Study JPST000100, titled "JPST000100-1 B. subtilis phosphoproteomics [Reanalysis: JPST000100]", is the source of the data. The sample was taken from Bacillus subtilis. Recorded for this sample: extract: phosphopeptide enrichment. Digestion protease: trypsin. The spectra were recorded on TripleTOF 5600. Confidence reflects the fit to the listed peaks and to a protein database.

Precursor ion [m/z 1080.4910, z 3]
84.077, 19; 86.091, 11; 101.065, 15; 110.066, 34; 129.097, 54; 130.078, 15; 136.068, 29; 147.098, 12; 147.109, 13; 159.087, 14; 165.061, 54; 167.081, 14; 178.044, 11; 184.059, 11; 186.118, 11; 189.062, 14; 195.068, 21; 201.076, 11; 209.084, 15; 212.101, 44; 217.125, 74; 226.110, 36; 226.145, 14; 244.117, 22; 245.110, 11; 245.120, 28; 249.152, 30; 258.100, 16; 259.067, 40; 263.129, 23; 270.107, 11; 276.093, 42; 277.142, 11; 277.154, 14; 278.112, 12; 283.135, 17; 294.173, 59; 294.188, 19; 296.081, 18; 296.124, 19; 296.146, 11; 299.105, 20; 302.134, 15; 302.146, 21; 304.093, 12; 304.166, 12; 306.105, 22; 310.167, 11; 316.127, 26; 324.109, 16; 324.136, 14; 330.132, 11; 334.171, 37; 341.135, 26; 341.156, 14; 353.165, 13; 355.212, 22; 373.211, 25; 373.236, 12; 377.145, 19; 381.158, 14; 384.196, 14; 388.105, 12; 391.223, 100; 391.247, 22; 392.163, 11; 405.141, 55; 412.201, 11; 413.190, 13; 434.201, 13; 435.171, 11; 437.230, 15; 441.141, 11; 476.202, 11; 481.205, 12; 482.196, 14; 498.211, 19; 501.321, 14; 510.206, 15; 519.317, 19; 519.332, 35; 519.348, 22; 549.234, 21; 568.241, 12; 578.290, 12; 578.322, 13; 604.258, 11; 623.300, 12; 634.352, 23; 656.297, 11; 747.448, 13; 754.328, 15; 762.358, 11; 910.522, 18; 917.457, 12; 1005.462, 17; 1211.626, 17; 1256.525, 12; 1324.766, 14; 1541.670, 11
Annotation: {"y1 +K": 147.109, "y4 +KPF": 519.332, "y5 +D": 634.352, "y6 +I": 747.448, "y10": 1211.626, "y15 2+": 917.457, "b3 +M(+15.99)QE": 405.141, "y2-NH3": 277.154, "b2-CH4SO": 212.101, "a3": 377.145}
What it could be: {"M(+15.99)QEAS(+79.97)NGKDTM(+15.99)TGHWEIMGLYIDKPFK": 0.35, "M(+15.99)QEASNGKDT(+79.97)M(+15.99)TGHWEIMGLYIDKPFK": 0.15, "M(+15.99)QEASNGKDTM(+15.99)T(+79.97)GHWEIMGLYIDKPFK": 0.05}